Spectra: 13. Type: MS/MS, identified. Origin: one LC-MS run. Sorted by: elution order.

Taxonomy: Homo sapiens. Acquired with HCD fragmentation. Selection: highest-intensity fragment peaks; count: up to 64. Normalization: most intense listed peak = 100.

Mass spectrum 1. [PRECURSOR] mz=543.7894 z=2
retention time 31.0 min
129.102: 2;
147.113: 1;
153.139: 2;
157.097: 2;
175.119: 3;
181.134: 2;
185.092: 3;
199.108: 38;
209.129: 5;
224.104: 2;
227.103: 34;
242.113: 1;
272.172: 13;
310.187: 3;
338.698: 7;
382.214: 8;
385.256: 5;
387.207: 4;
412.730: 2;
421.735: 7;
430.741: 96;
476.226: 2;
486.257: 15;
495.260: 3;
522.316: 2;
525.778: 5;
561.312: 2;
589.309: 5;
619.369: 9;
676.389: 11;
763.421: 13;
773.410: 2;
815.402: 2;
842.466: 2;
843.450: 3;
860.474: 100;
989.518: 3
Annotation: {"175.119": "y1 +R", "272.172": "y2 +P", "385.256": "y3 +L", "522.316": "y4 +H", "619.369": "y5 +P", "310.187": "y5^2+", "676.389": "y6 +G", "338.698": "y6^2+", "763.421": "y7 +S", "382.214": "y7^2+", "860.474": "y8 +P", "430.741": "y8^2+", "989.518": "y9 +E", "495.260": "y9^2+", "227.103": "b2 +PE", "815.402": "b8", "842.466": "y8-18", "843.450": "y8-17", "421.735": "y8-18^2+", "486.257": "y9-18^2+", "199.108": "a2", "157.097": "int. PS-28", "185.092": "int. PS", "224.104": "int. PSG-18", "242.113": "int. PSG", "476.226": "int. PSGPH", "589.309": "int. PSGPHL"}
Possible peptides:
1) PEPSGPHLPR | 99%
PTMs: none
Calculated mass: 1085.5618 Da

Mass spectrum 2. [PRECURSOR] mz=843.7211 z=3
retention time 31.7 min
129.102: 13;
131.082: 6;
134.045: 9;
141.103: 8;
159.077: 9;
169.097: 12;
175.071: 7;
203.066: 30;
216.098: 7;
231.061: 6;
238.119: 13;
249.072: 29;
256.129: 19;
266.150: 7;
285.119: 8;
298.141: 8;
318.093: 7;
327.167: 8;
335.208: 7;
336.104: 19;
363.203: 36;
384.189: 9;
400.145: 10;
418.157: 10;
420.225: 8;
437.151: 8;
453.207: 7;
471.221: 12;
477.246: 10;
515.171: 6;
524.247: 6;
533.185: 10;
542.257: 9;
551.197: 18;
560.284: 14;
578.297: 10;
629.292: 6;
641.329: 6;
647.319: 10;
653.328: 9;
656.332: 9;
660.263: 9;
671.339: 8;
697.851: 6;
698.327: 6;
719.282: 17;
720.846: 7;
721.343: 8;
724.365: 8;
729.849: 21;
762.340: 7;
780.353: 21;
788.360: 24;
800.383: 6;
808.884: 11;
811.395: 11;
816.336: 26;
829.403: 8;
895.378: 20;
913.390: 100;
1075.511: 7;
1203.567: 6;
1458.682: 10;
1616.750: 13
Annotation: {"134.045": "y1 +D", "249.072": "y2 +D", "336.104": "y3 +S", "437.151": "y4 +T", "551.197": "y6 +GG", "719.282": "y8 +PA", "816.336": "y9 +P", "913.390": "y10 +P", "159.077": "b2 +AS", "256.129": "b3 +P", "327.167": "b4 +A", "471.221": "b6 +SG", "542.257": "b7 +A", "629.292": "b8 +S", "829.403": "b10 +SI", "671.339": "b15^2+", "1616.750": "b17 +QM[+15.9949]", "808.884": "b17^2+", "231.061": "y2-18", "318.093": "y3-18", "533.185": "y6-18", "895.378": "y10-18", "238.119": "b3-18", "453.207": "b6-18", "524.247": "b7-18", "811.395": "b10-18", "131.082": "a2", "141.103": "int. PA-28", "169.097": "int. PA", "175.071": "int. SS", "203.066": "int. SD", "216.098": "int. SQ", "266.150": "int. PPA", "298.141": "int. PEA", "363.203": "int. PPPA", "384.189": "int. PASGA", "420.225": "int. PPPAG", "477.246": "int. PPPAGG", "660.263": "int. PEASQM[+15.9949]"}
Possible peptides:
1) ASPASGASSIKPEASQM[+15.9949]PPPAGGTSDD | 98%
PTMs: oxidation on M17
Calculated mass: 2528.1337 Da

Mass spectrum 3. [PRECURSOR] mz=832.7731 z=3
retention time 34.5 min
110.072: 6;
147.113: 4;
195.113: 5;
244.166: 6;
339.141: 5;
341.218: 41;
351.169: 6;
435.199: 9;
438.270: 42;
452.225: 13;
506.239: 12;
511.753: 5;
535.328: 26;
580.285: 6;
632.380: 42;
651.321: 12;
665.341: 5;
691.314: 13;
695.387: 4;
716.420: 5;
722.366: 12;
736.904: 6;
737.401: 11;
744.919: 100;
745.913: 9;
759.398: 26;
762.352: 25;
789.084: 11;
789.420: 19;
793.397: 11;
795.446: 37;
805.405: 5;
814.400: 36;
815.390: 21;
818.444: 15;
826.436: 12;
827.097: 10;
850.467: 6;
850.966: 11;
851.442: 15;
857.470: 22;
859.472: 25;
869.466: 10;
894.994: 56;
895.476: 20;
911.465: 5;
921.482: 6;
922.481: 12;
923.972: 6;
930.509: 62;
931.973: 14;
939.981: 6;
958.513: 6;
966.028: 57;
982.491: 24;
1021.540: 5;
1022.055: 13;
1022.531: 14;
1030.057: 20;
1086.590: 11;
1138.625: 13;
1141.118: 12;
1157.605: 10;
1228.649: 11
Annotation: {"147.113": "y1 +K", "244.166": "y2 +P", "341.218": "y3 +P", "438.270": "y4 +P", "535.328": "y5 +P", "632.380": "y6 +P", "1138.625": "y12", "744.919": "y15^2+ +PPR", "795.446": "y16^2+ +T", "859.472": "y17^2+ +Q", "894.994": "y18^2+ +A", "930.509": "y19^2+ +A", "966.028": "y20^2+ +A", "1030.057": "y21^2+ +Q", "1086.590": "y22^2+ +L", "805.405": "b16^2+", "850.467": "y17-18^2+", "850.966": "y17-17^2+", "1021.540": "y21-17^2+", "691.314": "b7-17", "762.352": "b8-17", "923.972": "b19-18^2+", "827.097": "parent-17^3+", "195.113": "int. PP", "110.072": "imm. H"}
Possible peptides:
1) [+43.0058]-GSHLQAAAQTPPRPGPPSAPPPPPK | 99%
PTMs: carbamylation on the N-terminus
Calculated mass: 2495.3033 Da

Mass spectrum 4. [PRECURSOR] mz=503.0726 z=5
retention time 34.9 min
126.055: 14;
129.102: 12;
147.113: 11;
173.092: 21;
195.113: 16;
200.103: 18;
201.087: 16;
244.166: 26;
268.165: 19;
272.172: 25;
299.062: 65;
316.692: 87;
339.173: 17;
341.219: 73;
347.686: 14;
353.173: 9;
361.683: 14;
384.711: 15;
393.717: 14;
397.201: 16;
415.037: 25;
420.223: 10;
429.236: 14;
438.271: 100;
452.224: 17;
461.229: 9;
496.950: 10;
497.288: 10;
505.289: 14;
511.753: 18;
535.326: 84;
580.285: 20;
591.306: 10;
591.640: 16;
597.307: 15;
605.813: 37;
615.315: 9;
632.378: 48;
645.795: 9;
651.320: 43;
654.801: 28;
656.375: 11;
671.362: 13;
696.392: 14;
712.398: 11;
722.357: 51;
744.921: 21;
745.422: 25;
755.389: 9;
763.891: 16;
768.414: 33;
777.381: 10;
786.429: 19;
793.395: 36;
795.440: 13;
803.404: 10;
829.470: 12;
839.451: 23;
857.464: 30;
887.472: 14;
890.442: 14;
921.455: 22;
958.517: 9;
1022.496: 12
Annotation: {"147.113": "y1 +K", "244.166": "y2 +P", "341.219": "y3 +P", "438.271": "y4 +P", "535.326": "y5 +P", "268.165": "y5^2+", "632.378": "y6 +P", "316.692": "y6^2+", "696.392": "y14^2+", "744.921": "y15^2+ +P", "496.950": "y15^3+", "795.440": "y16^2+ +T", "452.224": "b5", "580.285": "b6 +Q", "651.320": "b7 +A", "722.357": "b8 +A", "361.683": "b8^2+", "793.395": "b9 +A", "397.201": "b9^2+", "921.455": "b10 +Q", "461.229": "b10^2+", "1022.496": "b11 +T", "511.753": "b11^2+", "763.891": "b16^2+", "129.102": "y1-18", "786.429": "y16-18^2+", "353.173": "b8-17^2+", "755.389": "b16-17^2+", "195.113": "int. PP", "200.103": "int. QA", "505.289": "int. PPRPG", "497.288": "y15^3+ 13C", "745.422": "y15^2+ 13C"}
Possible peptides:
1) GGSHLQAAAQTPPRPGPPSAPPPPPK picked at isotope +1 | 90%
PTMs: none
Calculated mass: 2509.3190 Da

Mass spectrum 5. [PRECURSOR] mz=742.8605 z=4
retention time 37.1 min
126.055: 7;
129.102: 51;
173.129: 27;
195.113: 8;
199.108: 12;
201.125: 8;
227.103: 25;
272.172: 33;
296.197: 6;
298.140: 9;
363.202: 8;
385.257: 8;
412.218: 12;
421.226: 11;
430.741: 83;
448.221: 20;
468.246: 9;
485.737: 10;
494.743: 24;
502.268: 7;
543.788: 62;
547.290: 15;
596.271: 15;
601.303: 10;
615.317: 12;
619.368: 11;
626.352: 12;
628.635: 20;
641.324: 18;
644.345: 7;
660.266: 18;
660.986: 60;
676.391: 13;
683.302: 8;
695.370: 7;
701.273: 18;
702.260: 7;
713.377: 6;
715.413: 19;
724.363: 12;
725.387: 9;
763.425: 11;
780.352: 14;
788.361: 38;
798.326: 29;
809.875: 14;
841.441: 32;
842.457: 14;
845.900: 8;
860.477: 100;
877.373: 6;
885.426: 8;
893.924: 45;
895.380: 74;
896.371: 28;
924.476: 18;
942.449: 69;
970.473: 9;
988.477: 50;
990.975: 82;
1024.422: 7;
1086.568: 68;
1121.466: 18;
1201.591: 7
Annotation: {"272.172": "y2 +PR", "385.257": "y3 +L", "619.368": "y5 +PH", "676.391": "y6 +G", "763.425": "y7 +S", "860.477": "y8 +P", "430.741": "y8^2+", "1086.568": "y10 +PE", "543.788": "y10^2+", "1201.591": "y11 +D", "601.303": "y11^2+", "809.875": "y16^2+", "893.924": "y18^2+ +PA", "942.449": "y19^2+ +P", "628.635": "y19^3+", "990.975": "y20^2+ +P", "660.986": "y20^3+", "201.125": "b2 +SI", "626.352": "b6", "713.377": "b7 +S", "841.441": "b8 +Q", "421.226": "b8^2+", "988.477": "b9 +M[+15.9949]", "494.743": "b9^2+", "842.457": "y8-18", "695.370": "b7-18", "412.218": "b8-18^2+", "924.476": "b9-64", "970.473": "b9-18", "485.737": "b9-18^2+", "173.129": "a2", "195.113": "int. PP", "199.108": "int. PE-28", "227.103": "int. PE", "298.140": "int. PEA", "363.202": "int. PPPA", "660.266": "int. PEASQM[+15.9949]"}
Possible peptides:
1) SIKPEASQM[+15.9949]PPPAGGTSDDPEPSGPHLPR | 99%
PTMs: oxidation on M9
Calculated mass: 2967.4032 Da

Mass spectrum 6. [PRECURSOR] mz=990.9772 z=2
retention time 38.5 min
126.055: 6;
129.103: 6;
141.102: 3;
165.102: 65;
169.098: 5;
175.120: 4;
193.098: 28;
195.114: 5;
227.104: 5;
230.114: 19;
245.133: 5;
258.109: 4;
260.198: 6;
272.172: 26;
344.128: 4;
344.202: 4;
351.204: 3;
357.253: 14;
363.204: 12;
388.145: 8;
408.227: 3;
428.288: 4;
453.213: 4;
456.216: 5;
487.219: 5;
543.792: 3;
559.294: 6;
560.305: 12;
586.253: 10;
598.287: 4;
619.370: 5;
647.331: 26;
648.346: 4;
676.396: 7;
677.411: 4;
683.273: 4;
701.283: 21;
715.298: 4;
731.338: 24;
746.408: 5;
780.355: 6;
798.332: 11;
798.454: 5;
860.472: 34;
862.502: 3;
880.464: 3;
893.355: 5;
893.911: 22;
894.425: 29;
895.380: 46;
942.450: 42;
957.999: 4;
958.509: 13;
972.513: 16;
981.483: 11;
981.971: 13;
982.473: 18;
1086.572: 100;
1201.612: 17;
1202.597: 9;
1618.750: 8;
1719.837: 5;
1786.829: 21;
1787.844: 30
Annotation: {"175.120": "y1 +R", "272.172": "y2 +P", "619.370": "y5 +PHL", "676.396": "y6 +G", "860.472": "y8 +PS", "1086.572": "y10 +PE", "543.792": "y10^2+", "1201.612": "y11 +D", "1618.750": "y16", "1786.829": "y18 +PA", "942.450": "y19^2+ +P", "195.114": "b2 +PP", "363.204": "b4 +PA", "780.355": "b9", "895.380": "b10 +D", "981.971": "parent-18^2+", "982.473": "parent-17^2+", "141.102": "int. PA-28", "169.098": "int. PA", "227.104": "int. PE", "1787.844": "y18 13C"}
Possible peptides:
1) PPPAGGTSDDPEPSGPHLPR | 99%
PTMs: none
Calculated mass: 1979.9337 Da

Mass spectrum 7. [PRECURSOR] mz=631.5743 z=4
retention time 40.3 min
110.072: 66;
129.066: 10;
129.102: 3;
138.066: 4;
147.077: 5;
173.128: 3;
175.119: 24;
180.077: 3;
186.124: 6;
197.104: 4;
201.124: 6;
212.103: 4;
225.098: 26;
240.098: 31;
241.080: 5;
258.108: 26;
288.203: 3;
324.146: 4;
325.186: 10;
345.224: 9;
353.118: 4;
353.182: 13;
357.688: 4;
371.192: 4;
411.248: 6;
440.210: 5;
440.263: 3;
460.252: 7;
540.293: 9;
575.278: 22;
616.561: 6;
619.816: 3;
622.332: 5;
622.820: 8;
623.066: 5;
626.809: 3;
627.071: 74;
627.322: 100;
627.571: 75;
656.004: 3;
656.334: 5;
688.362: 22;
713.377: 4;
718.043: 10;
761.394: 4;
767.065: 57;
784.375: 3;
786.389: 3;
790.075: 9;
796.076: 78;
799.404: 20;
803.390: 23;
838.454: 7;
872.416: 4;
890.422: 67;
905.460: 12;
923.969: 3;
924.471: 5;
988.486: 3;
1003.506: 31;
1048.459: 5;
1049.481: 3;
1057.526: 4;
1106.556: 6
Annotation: {"175.119": "y1 +R", "411.248": "y3 +VH", "540.293": "y4 +E", "713.377": "y12^2+", "905.460": "y16^2+", "656.004": "y17^3+ +R", "718.043": "y19^3+ +SV", "767.065": "y20^3+ +F", "796.076": "y21^3+ +S", "225.098": "b2 +HS", "357.688": "b6^2+", "1106.556": "b20^2+", "626.809": "b12-18^2+", "197.104": "a2", "627.071": "parent-18^4+", "173.128": "int. IS-28", "201.124": "int. IS", "440.263": "int. SVRP", "110.072": "imm. H", "627.322": "parent-18^4+ 13C", "627.571": "parent-18^4+ 13C2", "656.334": "y17^3+ 13C"}
Possible peptides:
1) HSFSVRPGTEATISIREDEVHR | 99%
PTMs: none
Calculated mass: 2522.2626 Da

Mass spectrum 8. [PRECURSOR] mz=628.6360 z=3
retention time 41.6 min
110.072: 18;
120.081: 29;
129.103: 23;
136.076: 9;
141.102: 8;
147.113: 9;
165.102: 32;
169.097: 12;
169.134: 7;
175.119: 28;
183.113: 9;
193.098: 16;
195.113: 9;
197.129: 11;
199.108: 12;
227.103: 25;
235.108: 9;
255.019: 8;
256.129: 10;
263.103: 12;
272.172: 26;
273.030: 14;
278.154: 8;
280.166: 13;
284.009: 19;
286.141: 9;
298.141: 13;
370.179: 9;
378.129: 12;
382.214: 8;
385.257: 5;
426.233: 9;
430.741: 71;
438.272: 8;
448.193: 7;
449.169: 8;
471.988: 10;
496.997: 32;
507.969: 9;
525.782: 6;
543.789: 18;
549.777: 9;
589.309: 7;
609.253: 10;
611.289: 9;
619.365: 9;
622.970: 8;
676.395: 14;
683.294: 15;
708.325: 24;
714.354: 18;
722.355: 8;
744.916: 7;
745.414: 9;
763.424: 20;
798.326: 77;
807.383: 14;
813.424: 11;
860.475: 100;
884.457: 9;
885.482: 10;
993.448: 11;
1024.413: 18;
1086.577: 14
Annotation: {"175.119": "y1 +R", "272.172": "y2 +P", "385.257": "y3 +L", "619.365": "y5 +PH", "676.395": "y6 +G", "763.424": "y7 +S", "382.214": "y7^2+", "860.475": "y8 +P", "430.741": "y8^2+", "1086.577": "y10 +PE", "543.789": "y10^2+", "195.113": "b2 +PP", "683.294": "b8", "798.326": "b9 +D", "1024.413": "b11 +PE", "745.414": "y7-18", "141.102": "int. PA-28", "169.097": "int. PA", "199.108": "int. PE-28", "227.103": "int. PE", "589.309": "int. PSGPHL", "110.072": "imm. H"}
Possible peptides:
1) PPAGGTSDDPEPSGPHLPR | 99%
PTMs: none
Calculated mass: 1882.8810 Da

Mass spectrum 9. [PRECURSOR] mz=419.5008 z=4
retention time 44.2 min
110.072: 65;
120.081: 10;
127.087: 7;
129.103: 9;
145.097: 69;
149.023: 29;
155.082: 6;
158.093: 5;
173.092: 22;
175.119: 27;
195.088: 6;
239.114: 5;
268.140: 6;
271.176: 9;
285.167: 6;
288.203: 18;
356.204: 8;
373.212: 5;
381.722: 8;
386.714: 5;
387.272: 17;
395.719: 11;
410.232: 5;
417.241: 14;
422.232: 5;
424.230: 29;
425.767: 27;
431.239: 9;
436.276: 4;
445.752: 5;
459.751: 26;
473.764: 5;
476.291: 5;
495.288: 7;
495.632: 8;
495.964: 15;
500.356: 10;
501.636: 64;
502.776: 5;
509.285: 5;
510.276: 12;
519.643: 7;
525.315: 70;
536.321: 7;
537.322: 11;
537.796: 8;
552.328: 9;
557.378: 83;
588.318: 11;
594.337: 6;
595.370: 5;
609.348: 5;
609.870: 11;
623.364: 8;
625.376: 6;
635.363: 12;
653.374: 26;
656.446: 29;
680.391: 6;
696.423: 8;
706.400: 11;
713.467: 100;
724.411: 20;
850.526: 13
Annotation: {"175.119": "y1 +R", "288.203": "y2 +L", "387.272": "y3 +V", "500.356": "y4 +L", "557.378": "y5 +G", "656.446": "y6 +V", "713.467": "y7 +G", "850.526": "y8 +H", "425.767": "y8^2+", "476.291": "y9^2+ +T", "609.870": "y12^2+ +PGI", "501.636": "y14^3+ +QR", "525.315": "y15^3+ +A", "173.092": "b2 +TA", "724.411": "b7", "510.276": "b10^2+ +THG", "588.318": "b12^2+ +VG", "158.093": "y1-17", "271.176": "y2-17", "155.082": "b2-18", "706.400": "b7-18", "145.097": "a2", "195.088": "int. HG", "239.114": "int. TH", "285.167": "int. QR", "356.204": "int. AQR", "110.072": "imm. H"}
Possible peptides:
1) TAQRPGITHGVGLVLR | 99%
PTMs: none
Calculated mass: 1673.9689 Da

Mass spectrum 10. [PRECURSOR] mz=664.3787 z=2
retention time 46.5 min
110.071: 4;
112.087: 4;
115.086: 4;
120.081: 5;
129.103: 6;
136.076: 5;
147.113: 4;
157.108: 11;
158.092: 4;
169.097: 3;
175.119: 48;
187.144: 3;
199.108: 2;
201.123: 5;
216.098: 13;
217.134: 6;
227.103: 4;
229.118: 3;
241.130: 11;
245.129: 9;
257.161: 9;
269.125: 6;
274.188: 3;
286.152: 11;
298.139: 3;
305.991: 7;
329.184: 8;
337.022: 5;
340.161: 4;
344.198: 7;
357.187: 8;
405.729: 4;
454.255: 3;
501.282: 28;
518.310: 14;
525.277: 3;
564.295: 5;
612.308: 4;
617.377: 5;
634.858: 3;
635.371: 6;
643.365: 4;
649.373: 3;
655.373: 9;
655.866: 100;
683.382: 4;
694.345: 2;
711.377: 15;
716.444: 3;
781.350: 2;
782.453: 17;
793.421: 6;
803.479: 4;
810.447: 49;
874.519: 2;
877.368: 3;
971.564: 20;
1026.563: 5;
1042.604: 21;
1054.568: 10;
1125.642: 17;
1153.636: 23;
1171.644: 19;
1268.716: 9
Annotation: {"175.119": "y1 +R", "274.188": "y2 +V", "518.310": "y4 +PF", "617.377": "y5 +V", "716.444": "y6 +V", "803.479": "y7 +S", "874.519": "y8 +A", "971.564": "y9 +P", "1042.604": "y10 +A", "1171.644": "y11 +E", "286.152": "b2 +RE", "357.187": "b3 +A", "525.277": "b5 +PA", "612.308": "b6 +S", "711.377": "b7 +V", "810.447": "b8 +V", "405.729": "b8^2+", "454.255": "b9^2+ +P", "1054.568": "b10 +F", "1153.636": "b11 +V", "157.108": "y1-18", "158.092": "y1-17", "257.161": "y2-17", "501.282": "y4-17", "269.125": "b2-17", "340.161": "b3-17", "694.345": "b7-17", "793.421": "b8-17", "683.382": "a7", "782.453": "a8", "1125.642": "a11", "655.373": "parent-18^2+", "655.866": "parent-17^2+", "169.097": "int. AP", "217.134": "int. PF-28", "245.129": "int. PF", "298.139": "int. EAP", "344.198": "int. VPF", "112.087": "imm. R-17", "120.081": "imm. F"}
Possible peptides:
1) REAPASVVPFVR | 99%
PTMs: none
Calculated mass: 1326.7408 Da

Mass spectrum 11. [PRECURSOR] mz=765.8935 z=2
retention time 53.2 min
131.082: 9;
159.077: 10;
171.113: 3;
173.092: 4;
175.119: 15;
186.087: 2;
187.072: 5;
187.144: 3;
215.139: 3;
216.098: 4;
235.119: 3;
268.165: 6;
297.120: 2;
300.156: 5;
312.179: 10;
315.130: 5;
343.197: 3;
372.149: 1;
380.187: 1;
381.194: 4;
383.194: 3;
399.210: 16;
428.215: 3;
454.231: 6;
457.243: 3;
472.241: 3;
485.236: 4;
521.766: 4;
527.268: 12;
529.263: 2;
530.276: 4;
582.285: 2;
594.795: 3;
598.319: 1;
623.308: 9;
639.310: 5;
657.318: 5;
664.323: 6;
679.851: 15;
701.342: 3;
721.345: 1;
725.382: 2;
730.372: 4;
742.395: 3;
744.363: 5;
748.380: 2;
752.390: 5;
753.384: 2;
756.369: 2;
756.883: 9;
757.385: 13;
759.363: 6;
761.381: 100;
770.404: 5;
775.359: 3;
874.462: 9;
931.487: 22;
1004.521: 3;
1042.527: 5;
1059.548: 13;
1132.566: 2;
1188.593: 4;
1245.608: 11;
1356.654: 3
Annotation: {"175.119": "y1 +R", "312.179": "y2 +H", "399.210": "y3 +S", "527.268": "y4 +Q", "664.323": "y5 +H", "761.381": "y6 +P", "874.462": "y7 +L", "931.487": "y8 +G", "1059.548": "y9 +Q", "530.276": "y9^2+", "1188.593": "y10 +E", "594.795": "y10^2+", "1245.608": "y11 +G", "623.308": "y11^2+", "679.851": "y12^2+ +L", "730.372": "y13^2+ +T", "173.092": "b2 +AT", "343.197": "b4 +LG", "472.241": "b5 +E", "657.318": "b7 +QG", "770.404": "b8 +L", "1004.521": "b10 +PH", "1132.566": "b11 +Q", "1356.654": "b13 +SH", "381.194": "y3-18", "744.363": "y6-17", "457.243": "y8-18^2+", "1042.527": "y9-17", "521.766": "y9-17^2+", "268.165": "b3-18", "454.231": "b5-18", "582.285": "b6-18", "639.310": "b7-18", "752.390": "b8-18", "753.384": "b8-17", "756.883": "parent-18^2+", "757.385": "parent-17^2+", "159.077": "int. GE-28", "171.113": "int. LG", "186.087": "int. QG", "187.072": "int. GE", "187.144": "int. TL-28", "215.139": "int. TL", "216.098": "int. QS", "235.119": "int. PH", "297.120": "int. GEQ-18", "300.156": "int. LGE", "315.130": "int. GEQ", "372.149": "int. GEQG", "428.215": "int. LGEQ"}
Possible peptides:
1) ATLGEQGLPHQSHR | 99%
PTMs: none
Calculated mass: 1529.7699 Da

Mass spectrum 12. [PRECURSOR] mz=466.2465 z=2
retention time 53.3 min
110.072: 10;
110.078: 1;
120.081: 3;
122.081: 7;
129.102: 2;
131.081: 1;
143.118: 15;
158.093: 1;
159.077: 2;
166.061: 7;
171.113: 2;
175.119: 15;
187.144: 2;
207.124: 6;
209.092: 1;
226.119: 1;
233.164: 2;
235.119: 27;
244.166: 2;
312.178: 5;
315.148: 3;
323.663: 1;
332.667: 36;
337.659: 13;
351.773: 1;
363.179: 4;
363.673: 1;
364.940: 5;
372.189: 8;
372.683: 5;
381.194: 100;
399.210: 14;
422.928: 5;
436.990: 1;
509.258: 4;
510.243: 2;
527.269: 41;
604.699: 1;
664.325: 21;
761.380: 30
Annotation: {"175.119": "y1 +R", "312.178": "y2 +H", "399.210": "y3 +S", "527.269": "y4 +Q", "664.325": "y5 +H", "332.667": "y5^2+", "761.380": "y6 +P", "381.194": "y6^2+", "171.113": "b2 +GL", "158.093": "y1-17", "509.258": "y4-18", "510.243": "y4-17", "323.663": "y5-18^2+", "372.189": "y6-18^2+", "372.683": "y6-17^2+", "143.118": "a2", "207.124": "int. PH-28", "235.119": "int. PH", "363.179": "int. PHQ", "110.072": "imm. H"}
Possible peptides:
1) GLPHQSHR | 99%
PTMs: none
Calculated mass: 930.4784 Da

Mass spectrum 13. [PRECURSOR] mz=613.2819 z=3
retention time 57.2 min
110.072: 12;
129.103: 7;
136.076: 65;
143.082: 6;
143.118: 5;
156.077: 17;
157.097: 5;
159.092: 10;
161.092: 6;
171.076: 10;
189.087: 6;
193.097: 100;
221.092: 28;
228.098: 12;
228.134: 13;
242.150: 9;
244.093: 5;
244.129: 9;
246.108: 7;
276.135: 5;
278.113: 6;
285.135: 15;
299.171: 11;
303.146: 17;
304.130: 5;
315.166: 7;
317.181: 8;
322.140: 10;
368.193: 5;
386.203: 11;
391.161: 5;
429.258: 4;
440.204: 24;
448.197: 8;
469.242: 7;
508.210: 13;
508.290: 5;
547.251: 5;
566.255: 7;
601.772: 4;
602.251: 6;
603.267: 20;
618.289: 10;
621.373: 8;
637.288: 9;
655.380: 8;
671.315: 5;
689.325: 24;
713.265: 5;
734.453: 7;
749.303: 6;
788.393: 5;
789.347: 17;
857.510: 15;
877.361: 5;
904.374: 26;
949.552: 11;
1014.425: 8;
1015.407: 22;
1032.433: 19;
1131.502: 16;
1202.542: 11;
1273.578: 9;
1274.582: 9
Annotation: {"156.077": "y1 +H", "303.146": "y2 +F", "440.204": "y3 +H", "603.267": "y4 +Y", "789.347": "y5 +W", "904.374": "y6 +D", "1032.433": "y7 +Q", "1131.502": "y8 +V", "566.255": "y8^2+", "1202.542": "y9 +A", "601.772": "y9^2+", "1273.578": "y10 +A", "637.288": "y10^2+", "221.092": "b2 +GY", "322.140": "b3 +T", "285.135": "y2-18", "1014.425": "y7-18", "1015.407": "y7-17", "508.210": "y7-17^2+", "304.130": "b3-18", "391.161": "b4-18", "547.251": "b6-18", "618.289": "b7-18", "689.325": "b8-18", "788.393": "b9-18", "193.097": "a2", "129.103": "int. GV-28", "143.082": "int. AA", "157.097": "int. GV", "161.092": "int. TS-28", "171.076": "int. TS-18", "189.087": "int. TS", "228.098": "int. TSG-18", "228.134": "int. VQ", "242.150": "int. VAA", "244.093": "int. QD", "244.129": "int. SGV", "246.108": "int. TSG", "299.171": "int. AVQ", "315.166": "int. SGVA", "448.197": "int. YHF", "110.072": "imm. H", "136.076": "imm. Y", "159.092": "imm. W", "1274.582": "y10 13C"}
Possible peptides:
1) GYTSGVAAVQDWYHFH | 99%
PTMs: none
Calculated mass: 1836.8220 Da